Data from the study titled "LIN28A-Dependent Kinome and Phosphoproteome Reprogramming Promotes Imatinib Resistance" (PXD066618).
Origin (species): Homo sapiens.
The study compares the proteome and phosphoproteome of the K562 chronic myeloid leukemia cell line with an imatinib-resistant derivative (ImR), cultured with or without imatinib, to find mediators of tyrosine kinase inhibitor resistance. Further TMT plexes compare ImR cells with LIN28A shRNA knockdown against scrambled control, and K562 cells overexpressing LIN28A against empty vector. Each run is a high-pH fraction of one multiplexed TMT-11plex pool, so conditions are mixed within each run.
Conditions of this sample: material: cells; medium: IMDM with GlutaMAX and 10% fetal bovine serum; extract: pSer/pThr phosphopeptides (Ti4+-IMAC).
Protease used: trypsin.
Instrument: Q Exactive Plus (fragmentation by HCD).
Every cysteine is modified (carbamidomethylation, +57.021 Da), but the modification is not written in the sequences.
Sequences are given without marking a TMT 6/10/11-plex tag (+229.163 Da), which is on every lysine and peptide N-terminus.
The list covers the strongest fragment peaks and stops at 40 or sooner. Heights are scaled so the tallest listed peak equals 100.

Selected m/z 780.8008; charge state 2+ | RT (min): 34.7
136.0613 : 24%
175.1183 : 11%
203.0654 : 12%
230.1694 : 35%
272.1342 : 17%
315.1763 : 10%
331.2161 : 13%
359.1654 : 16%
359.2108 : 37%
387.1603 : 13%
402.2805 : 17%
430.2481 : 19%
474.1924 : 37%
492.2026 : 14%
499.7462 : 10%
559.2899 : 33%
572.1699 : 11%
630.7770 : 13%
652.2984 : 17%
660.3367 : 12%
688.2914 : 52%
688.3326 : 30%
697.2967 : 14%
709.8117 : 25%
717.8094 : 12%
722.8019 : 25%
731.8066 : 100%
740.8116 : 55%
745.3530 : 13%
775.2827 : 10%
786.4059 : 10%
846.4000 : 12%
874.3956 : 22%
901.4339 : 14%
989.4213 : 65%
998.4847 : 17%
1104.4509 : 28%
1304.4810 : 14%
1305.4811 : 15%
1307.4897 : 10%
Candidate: EAEEGEDDRDS[Phospho] 99%
Modifications: phosphorylation on S11; Formula: C54[13C]4H91N15[15N]O32P; Monoisotopic mass: 1559.5827 Da; Precursor error: +2.8 ppm; Explained intensity: 66%; Bond coverage: 10 of 10; Neutral mass: 1559.587 Da; Peptide ends: one end was not made by the enzyme
Annotated peaks:
136.0613 : 24% (?)
175.1183 : 11% (?)
203.0654 : 12% (y2-98)
230.1694 : 35% (cleaved tag)
272.1342 : 17% (internal DR)
315.1763 : 10% (?)
331.2161 : 13% (a1)
359.1654 : 16% (y3-98)
359.2108 : 37% (b1)
387.1603 : 13% (internal DDR)
402.2805 : 17% (?)
430.2481 : 19% (b2)
474.1924 : 37% (y4-98)
492.2026 : 14% (?)
499.7462 : 10% (?)
559.2899 : 33% (b3)
572.1699 : 11% (y4)
630.7770 : 13% (b9^2)
652.2984 : 17% (?)
660.3367 : 12% (a4)
688.2914 : 52% (b10^2)
688.3326 : 30% (b4)
697.2967 : 14% (?)
709.8117 : 25% (?)
717.8094 : 12% (?)
722.8019 : 25% (?)
731.8066 : 100% (parent-98^2)
740.8116 : 55% (?)
745.3530 : 13% (b5)
775.2827 : 10% (y7-98)
786.4059 : 10% (?)
846.4000 : 12% (a6)
874.3956 : 22% (b6)
901.4339 : 14% (?)
989.4213 : 65% (b7)
998.4847 : 17% (?)
1104.4509 : 28% (b8)
1304.4810 : 14% (?)
1305.4811 : 15% (?)
1307.4897 : 10% (?)